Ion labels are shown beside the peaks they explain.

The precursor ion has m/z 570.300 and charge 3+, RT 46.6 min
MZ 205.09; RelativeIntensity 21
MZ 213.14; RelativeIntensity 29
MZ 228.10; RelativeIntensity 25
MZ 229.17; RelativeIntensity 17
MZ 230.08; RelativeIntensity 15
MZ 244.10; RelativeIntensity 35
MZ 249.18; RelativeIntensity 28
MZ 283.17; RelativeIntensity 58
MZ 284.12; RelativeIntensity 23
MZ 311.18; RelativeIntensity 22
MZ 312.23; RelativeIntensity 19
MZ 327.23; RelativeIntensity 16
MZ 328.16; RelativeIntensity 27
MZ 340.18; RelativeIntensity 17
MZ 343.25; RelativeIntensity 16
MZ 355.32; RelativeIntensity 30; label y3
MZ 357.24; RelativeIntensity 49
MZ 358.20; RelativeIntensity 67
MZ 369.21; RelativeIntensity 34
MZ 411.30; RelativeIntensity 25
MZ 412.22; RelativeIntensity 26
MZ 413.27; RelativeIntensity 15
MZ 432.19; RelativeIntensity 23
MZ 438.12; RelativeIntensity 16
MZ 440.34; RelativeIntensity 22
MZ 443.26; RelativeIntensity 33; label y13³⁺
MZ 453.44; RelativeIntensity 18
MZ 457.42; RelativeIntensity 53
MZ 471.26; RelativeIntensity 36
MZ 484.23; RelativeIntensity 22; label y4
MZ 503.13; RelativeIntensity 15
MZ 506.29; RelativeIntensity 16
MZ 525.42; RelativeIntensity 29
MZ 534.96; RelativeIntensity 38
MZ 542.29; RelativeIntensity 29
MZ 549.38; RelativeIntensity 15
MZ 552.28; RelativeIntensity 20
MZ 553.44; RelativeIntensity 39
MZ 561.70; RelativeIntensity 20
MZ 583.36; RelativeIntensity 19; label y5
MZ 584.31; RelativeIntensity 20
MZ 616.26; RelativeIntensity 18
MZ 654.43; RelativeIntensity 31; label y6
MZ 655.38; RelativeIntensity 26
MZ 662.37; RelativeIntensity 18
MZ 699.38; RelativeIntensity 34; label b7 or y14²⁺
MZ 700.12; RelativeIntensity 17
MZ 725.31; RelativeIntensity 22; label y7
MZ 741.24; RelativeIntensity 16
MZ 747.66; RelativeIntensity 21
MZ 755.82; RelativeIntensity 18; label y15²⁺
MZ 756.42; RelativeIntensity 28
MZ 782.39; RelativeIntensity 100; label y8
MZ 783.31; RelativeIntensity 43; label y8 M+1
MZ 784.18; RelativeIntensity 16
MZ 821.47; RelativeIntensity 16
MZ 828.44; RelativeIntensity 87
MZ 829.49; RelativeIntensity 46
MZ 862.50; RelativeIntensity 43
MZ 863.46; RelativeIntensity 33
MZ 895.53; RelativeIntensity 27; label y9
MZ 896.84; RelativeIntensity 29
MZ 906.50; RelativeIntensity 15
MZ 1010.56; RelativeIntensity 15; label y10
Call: VVLASDNDLGAAVEHAK [99%]
Modifications: none
Chemical formula: C73H121N21O26
Monoisotopic mass: 1707.8792 Da
Explained intensity: 22%
Observed mass: 1707.878 Da
Order not fixed by the main ion series: L3-A4, S5-N7, H15-K17

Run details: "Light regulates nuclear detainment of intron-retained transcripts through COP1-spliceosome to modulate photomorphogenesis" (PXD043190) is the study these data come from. Material from Arabidopsis thaliana was analysed. Recorded for this sample: genotype: DCS6 overexpression (YFP tag); treatment: immunoprecipitation bait DCS6 (YFP tag). Digestion enzyme: trypsin. The mass spectrometer used was Orbitrap Fusion, with HCD as the fragmentation method. Fragments were measured at unit resolution, so match them within 0.5 m/z.